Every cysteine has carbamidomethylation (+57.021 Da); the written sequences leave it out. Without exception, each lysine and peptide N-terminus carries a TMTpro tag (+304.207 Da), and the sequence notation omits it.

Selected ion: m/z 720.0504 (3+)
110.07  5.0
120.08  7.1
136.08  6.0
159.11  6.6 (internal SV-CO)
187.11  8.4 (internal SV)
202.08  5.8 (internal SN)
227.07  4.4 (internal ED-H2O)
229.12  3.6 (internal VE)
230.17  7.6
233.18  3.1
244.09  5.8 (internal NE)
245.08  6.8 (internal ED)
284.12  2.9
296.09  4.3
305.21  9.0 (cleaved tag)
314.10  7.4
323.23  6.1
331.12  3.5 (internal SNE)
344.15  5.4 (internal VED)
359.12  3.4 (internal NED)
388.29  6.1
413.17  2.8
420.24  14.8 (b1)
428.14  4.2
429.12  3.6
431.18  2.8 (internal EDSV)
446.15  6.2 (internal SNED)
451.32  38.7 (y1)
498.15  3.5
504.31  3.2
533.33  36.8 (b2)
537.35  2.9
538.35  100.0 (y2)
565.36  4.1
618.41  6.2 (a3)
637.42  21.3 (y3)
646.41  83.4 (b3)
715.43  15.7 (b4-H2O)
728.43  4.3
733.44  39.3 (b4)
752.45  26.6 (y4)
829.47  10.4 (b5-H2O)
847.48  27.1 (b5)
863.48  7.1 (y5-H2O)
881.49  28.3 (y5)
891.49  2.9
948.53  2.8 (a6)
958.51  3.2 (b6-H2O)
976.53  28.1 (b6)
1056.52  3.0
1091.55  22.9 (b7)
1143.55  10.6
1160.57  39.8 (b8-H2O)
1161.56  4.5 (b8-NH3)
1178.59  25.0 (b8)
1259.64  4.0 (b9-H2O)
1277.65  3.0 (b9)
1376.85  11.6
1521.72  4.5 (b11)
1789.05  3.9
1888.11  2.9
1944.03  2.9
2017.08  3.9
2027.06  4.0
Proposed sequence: DLLSNEDSVEDVSK, probability 0.99
Mods: only the fixed ones | Chemical formula: C79[13C]14H154N18[15N]4O35 | Monoisotopic mass: 2157.1298 Da | Error: -0.2 ppm | Matched intensity: 84% | Bond coverage: 13 of 13 | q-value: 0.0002 | Residues the ladder does not order: none

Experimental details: The analysed material came from Rattus norvegicus. The sample was digested using trypsin. Instrument | Q Exactive HF.